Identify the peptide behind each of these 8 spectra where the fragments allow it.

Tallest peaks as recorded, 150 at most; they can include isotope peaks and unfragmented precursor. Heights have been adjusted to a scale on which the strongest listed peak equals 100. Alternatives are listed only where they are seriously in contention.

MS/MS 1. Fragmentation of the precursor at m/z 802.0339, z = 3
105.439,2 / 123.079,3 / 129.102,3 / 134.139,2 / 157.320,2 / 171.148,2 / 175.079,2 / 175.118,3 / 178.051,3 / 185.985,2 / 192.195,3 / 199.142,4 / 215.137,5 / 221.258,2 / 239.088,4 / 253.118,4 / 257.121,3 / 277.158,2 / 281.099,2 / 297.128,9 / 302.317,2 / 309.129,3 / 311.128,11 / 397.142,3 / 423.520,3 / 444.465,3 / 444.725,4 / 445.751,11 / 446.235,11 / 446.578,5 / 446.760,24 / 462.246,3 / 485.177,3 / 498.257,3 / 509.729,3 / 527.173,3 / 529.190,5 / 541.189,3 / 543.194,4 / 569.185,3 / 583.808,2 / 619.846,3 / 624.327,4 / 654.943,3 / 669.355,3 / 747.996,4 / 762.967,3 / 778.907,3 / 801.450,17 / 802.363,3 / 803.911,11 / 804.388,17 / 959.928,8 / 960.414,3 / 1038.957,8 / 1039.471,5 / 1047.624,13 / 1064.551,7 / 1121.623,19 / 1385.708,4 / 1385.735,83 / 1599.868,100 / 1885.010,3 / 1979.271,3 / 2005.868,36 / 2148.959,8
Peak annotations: 175.118 = y1 +R, 509.729 = y9^2, 959.928 = y20^2, 2005.868 = y21 +S, 1038.957 = y22^2 +A, 257.121 = b3 +QGA, 311.128 = b4-NH3
Putative peptide: QGAAASGASASRGGDAAWSEAEPGSR 0.60

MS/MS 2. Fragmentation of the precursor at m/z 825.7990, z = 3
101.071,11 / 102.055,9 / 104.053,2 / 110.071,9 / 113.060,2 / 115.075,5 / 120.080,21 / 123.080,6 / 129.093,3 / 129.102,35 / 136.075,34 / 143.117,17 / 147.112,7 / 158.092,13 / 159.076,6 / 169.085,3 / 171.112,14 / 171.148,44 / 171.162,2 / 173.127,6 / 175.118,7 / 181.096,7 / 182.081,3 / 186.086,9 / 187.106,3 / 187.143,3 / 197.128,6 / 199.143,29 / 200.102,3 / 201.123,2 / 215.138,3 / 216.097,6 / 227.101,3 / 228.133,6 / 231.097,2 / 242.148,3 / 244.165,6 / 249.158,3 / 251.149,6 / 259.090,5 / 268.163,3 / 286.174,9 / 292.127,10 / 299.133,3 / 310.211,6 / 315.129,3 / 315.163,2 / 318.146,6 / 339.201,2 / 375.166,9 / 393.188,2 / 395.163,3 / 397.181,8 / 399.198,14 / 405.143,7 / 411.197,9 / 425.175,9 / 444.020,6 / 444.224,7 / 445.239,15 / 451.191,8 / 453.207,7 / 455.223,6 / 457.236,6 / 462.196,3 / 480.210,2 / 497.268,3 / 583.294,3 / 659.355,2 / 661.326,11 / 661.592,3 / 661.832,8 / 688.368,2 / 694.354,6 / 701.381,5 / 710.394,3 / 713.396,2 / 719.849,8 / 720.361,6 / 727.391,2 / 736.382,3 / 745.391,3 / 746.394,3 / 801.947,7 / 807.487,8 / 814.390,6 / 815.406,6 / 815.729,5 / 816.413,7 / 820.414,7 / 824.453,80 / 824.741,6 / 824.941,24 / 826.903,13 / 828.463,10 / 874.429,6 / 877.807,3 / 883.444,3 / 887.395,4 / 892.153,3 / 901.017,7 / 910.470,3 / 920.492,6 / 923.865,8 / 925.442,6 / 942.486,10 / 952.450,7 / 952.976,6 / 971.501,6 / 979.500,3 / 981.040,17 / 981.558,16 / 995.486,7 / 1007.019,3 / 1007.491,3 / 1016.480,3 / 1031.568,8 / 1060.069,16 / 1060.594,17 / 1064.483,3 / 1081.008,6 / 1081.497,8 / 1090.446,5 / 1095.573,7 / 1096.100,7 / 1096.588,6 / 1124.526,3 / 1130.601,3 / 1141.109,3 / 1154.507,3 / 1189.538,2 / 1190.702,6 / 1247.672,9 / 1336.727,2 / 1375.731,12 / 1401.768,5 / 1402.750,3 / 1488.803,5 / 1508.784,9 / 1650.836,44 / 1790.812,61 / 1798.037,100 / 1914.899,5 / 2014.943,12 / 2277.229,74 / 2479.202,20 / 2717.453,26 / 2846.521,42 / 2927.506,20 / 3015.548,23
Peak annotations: 175.118 = y1 +R, 1247.672 = y12, 1375.731 = y13 +Q, 688.368 = y13^2, 1488.803 = y14 +I, 1798.037 = y17 +PVL, 981.040 = y18^2 +Y, 1031.568 = y19^2 +T, 1060.069 = y20^2 +G, 2277.229 = y22 +SA, 199.143 = b2 +VV, 286.174 = b3 +S, 158.092 = y1-NH3, 1130.601 = y22-NH3^2, 268.163 = b3-H2O, 339.201 = b4-H2O, 497.268 = b6-H2O, 171.148 = a2, 216.097 = internal SAG, 310.211 = internal PVL, 315.129 = internal QGE, 315.163 = internal VSAG, 101.071 = imm Q, 102.055 = imm E, 136.075 = imm Y
Putative peptide: VVSAGTYPVLIQGETSVGKTSLIR 0.90

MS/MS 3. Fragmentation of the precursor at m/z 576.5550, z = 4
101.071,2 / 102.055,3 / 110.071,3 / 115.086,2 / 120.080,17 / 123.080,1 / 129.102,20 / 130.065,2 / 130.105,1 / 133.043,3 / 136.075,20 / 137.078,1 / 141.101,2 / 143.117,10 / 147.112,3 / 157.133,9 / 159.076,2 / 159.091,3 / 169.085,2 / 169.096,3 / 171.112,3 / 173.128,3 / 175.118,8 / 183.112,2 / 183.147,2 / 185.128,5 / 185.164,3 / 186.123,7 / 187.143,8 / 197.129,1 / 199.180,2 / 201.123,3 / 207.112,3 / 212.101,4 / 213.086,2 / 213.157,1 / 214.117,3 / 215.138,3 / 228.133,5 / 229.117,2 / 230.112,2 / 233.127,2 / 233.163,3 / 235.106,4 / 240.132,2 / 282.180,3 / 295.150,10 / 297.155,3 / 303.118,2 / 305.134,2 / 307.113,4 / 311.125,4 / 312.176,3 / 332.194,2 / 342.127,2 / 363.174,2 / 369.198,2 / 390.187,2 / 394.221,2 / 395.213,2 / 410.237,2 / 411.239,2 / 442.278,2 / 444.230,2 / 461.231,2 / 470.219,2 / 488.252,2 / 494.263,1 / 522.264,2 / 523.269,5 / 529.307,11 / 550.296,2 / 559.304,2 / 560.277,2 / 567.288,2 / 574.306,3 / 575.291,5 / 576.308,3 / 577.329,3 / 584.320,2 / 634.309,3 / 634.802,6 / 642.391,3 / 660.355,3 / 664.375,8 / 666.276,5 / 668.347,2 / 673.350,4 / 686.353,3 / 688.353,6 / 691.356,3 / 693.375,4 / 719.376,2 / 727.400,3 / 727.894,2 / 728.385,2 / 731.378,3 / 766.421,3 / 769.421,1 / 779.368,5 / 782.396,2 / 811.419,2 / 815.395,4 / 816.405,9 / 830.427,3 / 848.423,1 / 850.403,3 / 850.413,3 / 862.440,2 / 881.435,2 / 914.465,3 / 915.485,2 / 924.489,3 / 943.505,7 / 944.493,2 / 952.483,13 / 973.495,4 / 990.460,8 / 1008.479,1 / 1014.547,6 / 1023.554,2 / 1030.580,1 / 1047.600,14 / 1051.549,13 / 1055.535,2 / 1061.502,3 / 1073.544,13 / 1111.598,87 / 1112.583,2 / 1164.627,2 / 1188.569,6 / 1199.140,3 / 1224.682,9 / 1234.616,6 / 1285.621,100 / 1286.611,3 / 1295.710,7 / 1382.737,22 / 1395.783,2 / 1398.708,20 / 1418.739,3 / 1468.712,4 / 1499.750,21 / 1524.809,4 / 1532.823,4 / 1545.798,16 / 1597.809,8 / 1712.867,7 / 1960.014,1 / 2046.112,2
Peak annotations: 175.118 = y1 +R, 312.176 = y2 +H, 369.198 = y3 +G, 584.320 = y5 +SK, 830.427 = y7 +VM[Oxidation], 943.505 = y8 +L, 1014.547 = y9 +A, 1111.598 = y10 +P, 1224.682 = y11 +L, 1295.710 = y12 +A, 1382.737 = y13 +S, 727.400 = y14^2 +A, 1524.809 = y15 +A, 235.106 = b2 +YA, 779.368 = b7, 850.413 = b8 +A, 1008.479 = b10 +AS, 295.150 = y2-NH3, 567.288 = y5-NH3, 1047.600 = y10-CH4SO, 990.460 = b10-H2O, 1061.502 = b11-H2O, 207.112 = a2, 212.101 = internal AAS-H2O, 230.112 = internal AAS, 282.180 = internal ALP, 110.071 = imm H, 133.043 = imm C(cam), 136.075 = imm Y, 137.078 = imm Y+i
Putative peptide: YAIC[Carbamidomethyl]SALAASALPALVM[Oxidation]SKGHR 0.99

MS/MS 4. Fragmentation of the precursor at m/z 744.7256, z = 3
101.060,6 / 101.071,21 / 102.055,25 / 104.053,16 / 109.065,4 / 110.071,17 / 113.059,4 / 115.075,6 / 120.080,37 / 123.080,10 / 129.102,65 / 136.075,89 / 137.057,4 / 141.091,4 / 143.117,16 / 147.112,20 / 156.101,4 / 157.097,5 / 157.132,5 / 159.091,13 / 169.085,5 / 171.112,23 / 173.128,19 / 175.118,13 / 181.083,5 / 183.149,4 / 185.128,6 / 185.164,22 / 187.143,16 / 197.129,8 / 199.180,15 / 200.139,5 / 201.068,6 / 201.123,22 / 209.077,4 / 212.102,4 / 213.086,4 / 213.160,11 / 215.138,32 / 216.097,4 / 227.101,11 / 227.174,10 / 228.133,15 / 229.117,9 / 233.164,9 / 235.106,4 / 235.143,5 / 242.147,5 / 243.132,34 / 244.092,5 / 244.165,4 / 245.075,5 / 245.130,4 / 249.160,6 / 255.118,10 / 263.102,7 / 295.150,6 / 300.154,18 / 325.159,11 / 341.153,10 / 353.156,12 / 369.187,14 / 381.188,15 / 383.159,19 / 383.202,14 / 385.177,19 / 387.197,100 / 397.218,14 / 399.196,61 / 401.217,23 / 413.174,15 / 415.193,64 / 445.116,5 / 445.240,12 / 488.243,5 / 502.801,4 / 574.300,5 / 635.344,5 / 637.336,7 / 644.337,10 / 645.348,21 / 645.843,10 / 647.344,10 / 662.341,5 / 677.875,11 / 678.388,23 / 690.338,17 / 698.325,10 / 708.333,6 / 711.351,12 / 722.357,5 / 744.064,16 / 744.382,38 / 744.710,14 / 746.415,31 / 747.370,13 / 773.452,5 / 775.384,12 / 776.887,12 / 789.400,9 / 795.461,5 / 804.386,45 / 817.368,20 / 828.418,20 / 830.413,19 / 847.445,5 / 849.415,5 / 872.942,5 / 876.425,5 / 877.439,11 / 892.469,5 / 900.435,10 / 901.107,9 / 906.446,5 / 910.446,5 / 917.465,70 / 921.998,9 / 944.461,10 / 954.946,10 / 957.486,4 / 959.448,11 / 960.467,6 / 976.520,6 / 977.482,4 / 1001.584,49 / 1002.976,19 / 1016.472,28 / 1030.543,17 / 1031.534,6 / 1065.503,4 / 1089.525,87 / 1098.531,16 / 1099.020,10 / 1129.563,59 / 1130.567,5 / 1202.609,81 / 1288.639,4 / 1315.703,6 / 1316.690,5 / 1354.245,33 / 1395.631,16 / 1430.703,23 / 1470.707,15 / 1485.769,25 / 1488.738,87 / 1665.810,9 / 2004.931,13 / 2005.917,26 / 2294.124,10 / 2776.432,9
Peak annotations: 175.118 = y1 +R, 295.150 = y5^2, 690.338 = y6 +T, 804.386 = y7 +N, 917.465 = y8 +I, 1030.543 = y9 +I, 300.154 = b3 +EAV, 488.243 = b8^2, 1089.525 = b9 +N, 1202.609 = b10 +L, 1315.703 = b11 +I, 944.461 = b16^2, 900.435 = y8-NH3, 957.486 = b8-H2O, 102.055 = a1, 136.075 = imm Y
Putative peptide: EAVRYINENLIINTDELGR 0.99

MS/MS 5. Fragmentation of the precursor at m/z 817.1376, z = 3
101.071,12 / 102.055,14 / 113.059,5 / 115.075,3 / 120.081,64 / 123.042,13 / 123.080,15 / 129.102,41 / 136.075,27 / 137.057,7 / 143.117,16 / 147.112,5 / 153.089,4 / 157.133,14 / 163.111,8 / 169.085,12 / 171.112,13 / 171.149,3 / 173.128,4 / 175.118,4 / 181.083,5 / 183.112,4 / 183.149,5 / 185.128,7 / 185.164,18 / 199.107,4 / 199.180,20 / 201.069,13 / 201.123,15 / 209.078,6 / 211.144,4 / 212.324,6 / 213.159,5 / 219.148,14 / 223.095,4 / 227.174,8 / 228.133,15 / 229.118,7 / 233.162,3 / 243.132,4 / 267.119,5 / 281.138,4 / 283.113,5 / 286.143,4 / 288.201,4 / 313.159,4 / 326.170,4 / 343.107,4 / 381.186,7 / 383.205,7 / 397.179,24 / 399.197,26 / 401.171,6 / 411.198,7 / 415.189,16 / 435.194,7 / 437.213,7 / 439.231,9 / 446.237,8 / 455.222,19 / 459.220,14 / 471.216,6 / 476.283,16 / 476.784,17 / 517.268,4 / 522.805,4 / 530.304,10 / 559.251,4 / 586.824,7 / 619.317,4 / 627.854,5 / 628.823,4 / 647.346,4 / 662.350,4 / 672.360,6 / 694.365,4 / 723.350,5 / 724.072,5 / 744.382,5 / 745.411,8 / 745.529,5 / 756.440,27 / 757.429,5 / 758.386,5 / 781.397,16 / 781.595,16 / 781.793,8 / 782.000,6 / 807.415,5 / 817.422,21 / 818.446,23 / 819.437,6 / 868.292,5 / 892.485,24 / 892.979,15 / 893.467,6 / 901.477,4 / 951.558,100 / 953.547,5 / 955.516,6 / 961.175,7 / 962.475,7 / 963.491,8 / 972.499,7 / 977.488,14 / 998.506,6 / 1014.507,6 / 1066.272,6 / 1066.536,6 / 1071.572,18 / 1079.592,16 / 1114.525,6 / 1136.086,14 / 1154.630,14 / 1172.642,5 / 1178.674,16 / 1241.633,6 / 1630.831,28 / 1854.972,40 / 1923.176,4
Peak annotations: 175.118 = y1 +R, 288.201 = y2 +L, 951.558 = y9, 476.283 = y9^2, 1178.674 = y11 +VQ, 228.133 = b3 +GGI, 756.440 = b8, 1172.642 = b12, 586.824 = b12^2, 1154.630 = b12-H2O, 101.071 = imm Q, 102.055 = imm E, 120.081 = imm F, 476.784 = y9^2+i
Putative peptide: GGIFKPGVPAFTVVQPEGPLAVLR 0.90

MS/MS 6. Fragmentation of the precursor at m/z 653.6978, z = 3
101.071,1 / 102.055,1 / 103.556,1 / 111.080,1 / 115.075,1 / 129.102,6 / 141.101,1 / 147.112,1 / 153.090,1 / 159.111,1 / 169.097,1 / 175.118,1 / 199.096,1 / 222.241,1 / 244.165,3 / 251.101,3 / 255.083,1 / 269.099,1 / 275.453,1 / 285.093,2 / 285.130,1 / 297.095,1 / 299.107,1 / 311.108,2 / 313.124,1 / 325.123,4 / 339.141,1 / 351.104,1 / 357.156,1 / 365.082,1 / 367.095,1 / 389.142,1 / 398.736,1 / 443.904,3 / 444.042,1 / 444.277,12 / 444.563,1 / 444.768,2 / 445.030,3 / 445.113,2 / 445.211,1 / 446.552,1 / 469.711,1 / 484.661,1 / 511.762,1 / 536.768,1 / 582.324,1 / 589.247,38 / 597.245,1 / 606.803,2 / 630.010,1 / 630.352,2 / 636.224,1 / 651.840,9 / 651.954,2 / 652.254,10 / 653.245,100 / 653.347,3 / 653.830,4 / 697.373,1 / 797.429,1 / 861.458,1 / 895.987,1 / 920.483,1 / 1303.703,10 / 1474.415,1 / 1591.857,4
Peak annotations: 147.112 = y1 +K, 244.165 = y2 +P, 398.736 = y8^2, 582.324 = y12^2, 1591.857 = y17, 895.987 = y19^2 +AK, 169.097 = b2 +AP, 129.102 = y1-H2O, 1303.703 = y14-H2O, 141.101 = a2, 101.071 = imm Q
Putative peptide: APAKAQASAPAQAPKGAQAPK 0.90

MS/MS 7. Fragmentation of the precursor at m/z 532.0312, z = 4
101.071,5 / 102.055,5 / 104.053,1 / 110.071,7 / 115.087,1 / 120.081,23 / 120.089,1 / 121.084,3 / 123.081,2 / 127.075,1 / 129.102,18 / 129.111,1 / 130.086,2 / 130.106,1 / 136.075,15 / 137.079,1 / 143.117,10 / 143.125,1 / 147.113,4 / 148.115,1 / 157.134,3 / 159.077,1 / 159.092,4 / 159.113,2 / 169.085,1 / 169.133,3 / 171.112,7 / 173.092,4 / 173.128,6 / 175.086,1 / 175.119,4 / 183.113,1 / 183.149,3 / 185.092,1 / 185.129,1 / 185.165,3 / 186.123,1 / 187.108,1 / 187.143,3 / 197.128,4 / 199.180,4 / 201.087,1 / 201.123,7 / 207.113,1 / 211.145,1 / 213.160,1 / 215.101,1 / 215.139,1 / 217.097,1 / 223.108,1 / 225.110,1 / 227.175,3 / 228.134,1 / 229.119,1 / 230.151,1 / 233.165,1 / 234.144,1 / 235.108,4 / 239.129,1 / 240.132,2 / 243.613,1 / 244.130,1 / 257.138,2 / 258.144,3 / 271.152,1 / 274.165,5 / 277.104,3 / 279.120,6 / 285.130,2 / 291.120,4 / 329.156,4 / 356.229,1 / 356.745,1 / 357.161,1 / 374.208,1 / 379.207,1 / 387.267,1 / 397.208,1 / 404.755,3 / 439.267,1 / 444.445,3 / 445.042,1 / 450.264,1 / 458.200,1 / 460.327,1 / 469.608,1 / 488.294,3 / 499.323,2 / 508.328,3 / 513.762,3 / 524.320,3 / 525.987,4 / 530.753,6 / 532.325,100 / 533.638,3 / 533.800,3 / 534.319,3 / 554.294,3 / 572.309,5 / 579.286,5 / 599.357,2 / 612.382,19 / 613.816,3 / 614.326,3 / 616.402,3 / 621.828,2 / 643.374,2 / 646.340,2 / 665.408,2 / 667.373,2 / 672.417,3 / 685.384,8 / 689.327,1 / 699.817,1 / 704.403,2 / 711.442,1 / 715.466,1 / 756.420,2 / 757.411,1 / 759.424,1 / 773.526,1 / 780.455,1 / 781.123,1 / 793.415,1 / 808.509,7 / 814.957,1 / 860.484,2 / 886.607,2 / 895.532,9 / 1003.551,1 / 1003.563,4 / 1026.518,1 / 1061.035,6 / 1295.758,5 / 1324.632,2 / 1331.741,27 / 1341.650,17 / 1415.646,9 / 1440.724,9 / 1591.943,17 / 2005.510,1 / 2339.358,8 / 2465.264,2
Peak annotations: 147.113 = y1 +K, 234.144 = y2 +S, 397.208 = y3 +Y, 240.132 = y6^3 +ALH, 1026.518 = y9 +GHN, 513.762 = y9^2, 613.816 = y11^2 +SL, 1341.650 = y12 +D, 1440.724 = y13 +V, 186.123 = b2 +KG, 572.309 = b6, 685.384 = b7 +L, 129.102 = y1-H2O, 130.086 = y1-NH3, 1324.632 = y12-NH3, 120.081 = b3-H2O^2, 554.294 = b6-H2O, 667.373 = b7-H2O, 258.144 = internal SLG, 110.071 = imm H, 136.075 = imm Y, 130.106 = y1-H2O+i, 137.079 = imm Y+i, 148.115 = y1+i
Putative peptide: KGADLSLVDSLGHNALHYSK 0.90

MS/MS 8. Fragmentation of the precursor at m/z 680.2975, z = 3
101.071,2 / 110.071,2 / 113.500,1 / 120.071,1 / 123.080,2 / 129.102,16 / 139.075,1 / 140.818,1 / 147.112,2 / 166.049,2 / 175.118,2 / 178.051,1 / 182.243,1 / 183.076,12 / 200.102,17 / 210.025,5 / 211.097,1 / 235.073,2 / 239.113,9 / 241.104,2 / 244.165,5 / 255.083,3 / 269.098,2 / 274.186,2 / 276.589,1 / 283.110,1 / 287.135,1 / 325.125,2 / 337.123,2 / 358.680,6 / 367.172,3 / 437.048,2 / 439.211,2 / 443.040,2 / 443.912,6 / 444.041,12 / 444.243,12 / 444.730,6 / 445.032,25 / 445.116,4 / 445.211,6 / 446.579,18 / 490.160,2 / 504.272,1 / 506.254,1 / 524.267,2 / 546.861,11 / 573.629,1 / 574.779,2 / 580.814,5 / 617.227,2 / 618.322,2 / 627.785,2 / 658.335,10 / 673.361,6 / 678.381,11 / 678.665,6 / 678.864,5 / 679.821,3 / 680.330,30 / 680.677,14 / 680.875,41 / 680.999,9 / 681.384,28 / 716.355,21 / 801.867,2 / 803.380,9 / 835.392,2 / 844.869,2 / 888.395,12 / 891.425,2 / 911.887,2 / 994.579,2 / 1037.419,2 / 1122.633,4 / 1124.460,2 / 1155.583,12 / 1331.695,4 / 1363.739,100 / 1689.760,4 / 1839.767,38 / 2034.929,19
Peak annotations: 175.118 = y1 +R, 274.186 = y2 +V, 504.272 = y4 +TE, 716.355 = y6 +PD, 358.680 = y6^2, 803.380 = y7 +S, 1839.767 = y17, 200.102 = b2 +AQ, 287.135 = b3 +S, 445.211 = b5 +SA, 911.887 = y17-NH3^2, 183.076 = b2-NH3, 101.071 = imm Q, 110.071 = imm H
Putative peptide: AQSSAM[Oxidation]HSVSSM[Oxidation]SPDTEVR 0.90

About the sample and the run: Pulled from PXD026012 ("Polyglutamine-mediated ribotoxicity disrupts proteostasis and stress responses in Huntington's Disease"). Organisms in this study: Homo sapiens and Mus musculus. Peptides were produced with trypsin as the protease. Multiply charged fragments may be listed at their singly charged m/z, since the data were charge-deconvoluted.